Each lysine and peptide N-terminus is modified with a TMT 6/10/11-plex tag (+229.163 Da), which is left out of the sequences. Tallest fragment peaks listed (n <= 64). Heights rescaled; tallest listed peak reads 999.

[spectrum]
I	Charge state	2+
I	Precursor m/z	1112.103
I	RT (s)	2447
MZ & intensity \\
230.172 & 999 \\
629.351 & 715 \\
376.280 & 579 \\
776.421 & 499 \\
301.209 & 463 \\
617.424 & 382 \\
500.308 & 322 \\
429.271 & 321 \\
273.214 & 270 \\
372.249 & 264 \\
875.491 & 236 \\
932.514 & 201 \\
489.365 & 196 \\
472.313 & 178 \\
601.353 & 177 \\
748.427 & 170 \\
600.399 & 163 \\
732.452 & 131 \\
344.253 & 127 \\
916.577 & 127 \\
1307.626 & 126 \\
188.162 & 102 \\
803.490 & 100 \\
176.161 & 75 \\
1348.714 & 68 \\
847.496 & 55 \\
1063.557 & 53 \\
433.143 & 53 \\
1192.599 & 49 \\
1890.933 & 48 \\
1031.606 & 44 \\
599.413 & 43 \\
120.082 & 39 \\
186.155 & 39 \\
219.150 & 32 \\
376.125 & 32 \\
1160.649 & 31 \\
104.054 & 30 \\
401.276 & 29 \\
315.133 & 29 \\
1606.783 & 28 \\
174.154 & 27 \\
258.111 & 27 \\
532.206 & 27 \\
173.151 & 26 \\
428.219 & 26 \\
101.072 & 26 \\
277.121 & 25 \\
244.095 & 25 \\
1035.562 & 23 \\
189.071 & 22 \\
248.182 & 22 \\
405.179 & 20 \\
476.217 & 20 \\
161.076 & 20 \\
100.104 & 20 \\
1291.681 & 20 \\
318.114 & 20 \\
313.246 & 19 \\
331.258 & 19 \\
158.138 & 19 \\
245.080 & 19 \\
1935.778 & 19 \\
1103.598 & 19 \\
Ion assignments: 101.072 immonium Q | 104.054 immonium M | 120.082 immonium F | 161.076 internal GM-CO | 189.071 internal GM | 230.172 tag ion | 244.095 internal DQ | 245.080 internal ED | 258.111 internal GAE | 273.214 a1 | 277.121 internal EF | 301.209 b1 | 315.133 internal ADQ | 318.114 internal GME | 344.253 a2 | 372.249 b2 | 376.280 y1 | 401.276 a3 | 405.179 internal GAEF | 428.219 internal LADQ | 429.271 b3 | 433.143 internal GMED | 472.313 a4 | 489.365 y2 | 500.308 b4 | 599.413 y3-H2O | 600.399 y3-NH3 | 601.353 a5 | 617.424 y3 | 629.351 b5 | 732.452 y4 | 748.427 a6 | 776.421 b6 | 803.490 y5 | 847.496 a7 | 875.491 b7 | 916.577 y6 | 932.514 b8 | 1031.606 y7 | 1035.562 a9 | 1063.557 b9 | 1103.598 precursor-NH3^2 | 1160.649 y8 | 1192.599 b10 | 1291.681 y9 | 1307.626 b11 | 1348.714 y10 | 1606.783 b14
Interpretation: AAGAEFVGMEDLADQIK
Chance of being right: 0.99
Lower-ranked matches: none
Theoretical neutral mass: 2222.1659 Da; Intensity explained: 93%; Bonds covered: 16 of 16; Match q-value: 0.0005; Observed mass: 2222.191 Da

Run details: Digest: trypsin. Method used for fragmentation: HCD.